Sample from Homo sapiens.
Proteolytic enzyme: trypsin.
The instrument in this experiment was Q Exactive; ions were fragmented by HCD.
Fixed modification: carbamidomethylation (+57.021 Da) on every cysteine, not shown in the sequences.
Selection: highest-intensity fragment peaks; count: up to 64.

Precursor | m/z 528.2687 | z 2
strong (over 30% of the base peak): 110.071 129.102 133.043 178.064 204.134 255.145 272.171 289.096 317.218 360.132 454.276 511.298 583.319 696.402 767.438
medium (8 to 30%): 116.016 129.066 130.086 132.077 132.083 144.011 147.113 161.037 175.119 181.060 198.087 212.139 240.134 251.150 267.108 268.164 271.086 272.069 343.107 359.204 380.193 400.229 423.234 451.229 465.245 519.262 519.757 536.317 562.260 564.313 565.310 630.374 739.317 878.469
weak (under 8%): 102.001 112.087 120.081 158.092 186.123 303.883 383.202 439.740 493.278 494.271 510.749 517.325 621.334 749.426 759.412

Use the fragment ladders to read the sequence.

The uncharged mass of the precursor at m/z 528.2687 (2+) is 1054.523 Da.

The y ladder begins at 19.018 (water plus a proton) and is read from the C-terminus:
y1 147.113: +128.095 = K
y2 204.134: +57.021 = G
y3 317.218: +113.084 = L/I
y4 454.276: +137.058 = H
y5 583.319: +129.043 = E
y6 696.402: +113.083 = L/I
y7 767.438: +71.036 = A
MH+ exceeds the last y ion by 288.09, corresponding to maybe C(+57.02) + Q; order not shown

The b ions, taken from the N-terminus, build up from a proton (1.007):
b2 289.096: +288.089 = maybe C(+57.02) + Q; order not shown
b3 360.132: +71.036 = A
b? 739.317: +379.185 = residues not identified by this step
Taking water and the last b ion from MH+ leaves 298.20 = residues not identified by this step

Partial sequence: <gap 288.089>ALEHLGK. L stands for leucine or isoleucine, which have the same mass.

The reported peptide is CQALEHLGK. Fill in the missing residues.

288.089 = C[Carbamidomethyl]Q (calculated 288.089)
Calculated mass 1054.523 Da; observed 1054.523 Da.

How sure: almost certain
Annotation: 110.071 = imm. H, 129.102 = y(1)-18, 130.086 = y(1)-17, 133.043 = a(1), 147.113 = y(1), 186.123 = y(2)-18, 204.134 = y(2), 251.150 = int HL, 267.108 = int EH, 271.086 = b(2)-18, 272.069 = b(2)-17, 289.096 = b(2), 317.218 = y(3), 343.107 = b(3)-17, 360.132 = b(3), 380.193 = int LEH, 439.740 = y(8)-17^2+, 451.229 = int ALEH, 454.276 = y(4), 493.278 = int LEHL, 519.262 = parent-18^2+, 519.757 = parent-17^2+, 565.310 = y(5)-18, 583.319 = y(5), 696.402 = y(6), 739.317 = b(6), 749.426 = y(7)-18, 767.438 = y(7), 878.469 = y(8)-17